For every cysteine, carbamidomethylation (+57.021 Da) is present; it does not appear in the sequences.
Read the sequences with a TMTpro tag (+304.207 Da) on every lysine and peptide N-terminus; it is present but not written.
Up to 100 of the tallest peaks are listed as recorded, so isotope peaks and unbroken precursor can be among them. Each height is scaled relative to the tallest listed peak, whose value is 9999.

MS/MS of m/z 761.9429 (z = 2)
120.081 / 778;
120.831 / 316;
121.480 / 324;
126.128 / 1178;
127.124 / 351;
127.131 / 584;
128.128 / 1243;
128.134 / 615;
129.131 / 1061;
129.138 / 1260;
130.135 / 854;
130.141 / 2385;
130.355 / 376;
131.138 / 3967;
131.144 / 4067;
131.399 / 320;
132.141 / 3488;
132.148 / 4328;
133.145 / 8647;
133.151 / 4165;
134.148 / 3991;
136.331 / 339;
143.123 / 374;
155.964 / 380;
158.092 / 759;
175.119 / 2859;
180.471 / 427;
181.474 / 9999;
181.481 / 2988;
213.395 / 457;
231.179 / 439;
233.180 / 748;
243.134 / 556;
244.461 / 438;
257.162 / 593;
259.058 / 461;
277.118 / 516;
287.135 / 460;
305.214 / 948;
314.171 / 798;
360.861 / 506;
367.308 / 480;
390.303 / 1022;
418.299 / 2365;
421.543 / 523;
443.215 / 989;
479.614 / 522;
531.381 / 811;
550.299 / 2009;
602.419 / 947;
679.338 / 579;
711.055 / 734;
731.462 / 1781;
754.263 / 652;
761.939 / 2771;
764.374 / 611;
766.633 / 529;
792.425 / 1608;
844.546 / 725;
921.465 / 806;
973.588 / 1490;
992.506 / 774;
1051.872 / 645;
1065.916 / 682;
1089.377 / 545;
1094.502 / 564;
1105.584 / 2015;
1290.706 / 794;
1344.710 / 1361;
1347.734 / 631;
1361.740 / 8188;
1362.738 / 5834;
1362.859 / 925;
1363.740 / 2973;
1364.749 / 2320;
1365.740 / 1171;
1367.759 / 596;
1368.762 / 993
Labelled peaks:
- y1, 175.12
- y4, 550.30
- y5, 679.34
- y6, 792.43
- y7, 921.47
- y8, 992.51
- y9, 1105.58
- b1, 418.30
- b2, 531.38
- b3, 602.42
- b4, 731.46
- b5, 844.55
- b6, 973.59
- y1-17, 158.09
- y2-17, 287.14
- a1, 390.30
- precursor(2+), 761.94
- int IAE, 314.17
- int AELE, 443.22
- imm F, 120.08
- tag ion, 305.21
- reporter ion, 126.13
- reporter ion, 127.12
- reporter ion, 127.13
- reporter ion, 128.13
- reporter ion, 128.13
- reporter ion, 129.13
- reporter ion, 129.14
- reporter ion, 130.14
- reporter ion, 130.14
- reporter ion, 131.14
- reporter ion, 131.14
- reporter ion, 132.14
- reporter ion, 132.15
- reporter ion, 133.15
- reporter ion, 133.15
- reporter ion, 134.15
Shortlist:
#1 IIAELEVFER [confident, 99%]
Explained intensity: 57%
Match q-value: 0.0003
Source protein: SRC kinase signaling inhibitor 1 (Srcin1, A0A571BG39)
Residues: 1086-1095
Observed mass: 1521.871 Da
Order not shown by the fragments: V7-E9

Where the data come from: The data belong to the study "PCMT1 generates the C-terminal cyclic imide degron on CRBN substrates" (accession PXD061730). The study covers Homo sapiens and Mus musculus. Sample conditions: run type: fraction series; material: hippocampus; tmt channels: wild type and Crbn knockout mice (4 each); fraction: 7. Cleavage enzyme: trypsin. Tandem mass spectra were obtained on Orbitrap Eclipse by means of HCD fragmentation.